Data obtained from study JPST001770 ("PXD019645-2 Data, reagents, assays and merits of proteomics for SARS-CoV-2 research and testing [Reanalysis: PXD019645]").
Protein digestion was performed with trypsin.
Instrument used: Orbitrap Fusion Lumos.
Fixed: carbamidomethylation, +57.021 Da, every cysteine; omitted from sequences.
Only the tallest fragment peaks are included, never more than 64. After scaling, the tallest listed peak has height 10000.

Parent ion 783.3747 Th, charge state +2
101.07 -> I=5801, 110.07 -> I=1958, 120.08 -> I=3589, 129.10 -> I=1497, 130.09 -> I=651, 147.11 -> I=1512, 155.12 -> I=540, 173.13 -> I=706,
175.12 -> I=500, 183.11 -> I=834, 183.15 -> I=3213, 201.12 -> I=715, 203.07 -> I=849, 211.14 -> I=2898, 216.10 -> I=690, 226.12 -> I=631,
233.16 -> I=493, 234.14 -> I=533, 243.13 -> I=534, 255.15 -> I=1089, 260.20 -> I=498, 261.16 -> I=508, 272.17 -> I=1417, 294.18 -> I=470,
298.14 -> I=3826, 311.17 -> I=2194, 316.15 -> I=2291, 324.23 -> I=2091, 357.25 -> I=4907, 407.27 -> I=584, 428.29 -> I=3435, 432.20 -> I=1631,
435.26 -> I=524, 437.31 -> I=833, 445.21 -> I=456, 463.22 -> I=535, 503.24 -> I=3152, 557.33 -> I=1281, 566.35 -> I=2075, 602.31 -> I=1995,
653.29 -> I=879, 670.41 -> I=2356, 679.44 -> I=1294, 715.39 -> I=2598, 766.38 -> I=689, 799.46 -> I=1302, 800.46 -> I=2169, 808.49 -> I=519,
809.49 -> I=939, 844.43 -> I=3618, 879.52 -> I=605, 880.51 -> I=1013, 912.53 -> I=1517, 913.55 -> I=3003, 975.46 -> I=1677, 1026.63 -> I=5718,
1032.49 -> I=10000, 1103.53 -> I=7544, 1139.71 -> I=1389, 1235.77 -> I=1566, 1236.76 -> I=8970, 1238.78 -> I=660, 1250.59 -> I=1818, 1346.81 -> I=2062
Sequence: DSLFAGMELVACPR, secure, 99%
Calculated monoisotopic mass: 1564.7378 Da | Error: -1.9 ppm | Share of listed intensity explained: 38% | Bond coverage: 12 of 13 | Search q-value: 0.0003 | Order not fixed by the main ion series: D1-S2
Annotation:
mz,ion
120.08,F immonium
175.12,y1
203.07,b2
255.15,y2-NH3
272.17,y2
298.14,b3-H2O
316.15,b3
432.20,y3
445.21,b4-H2O
463.22,b4
503.24,y4
602.31,y5
715.39,y6
844.43,y7
975.46,y8
1032.49,y9
1103.53,y10
1250.59,y11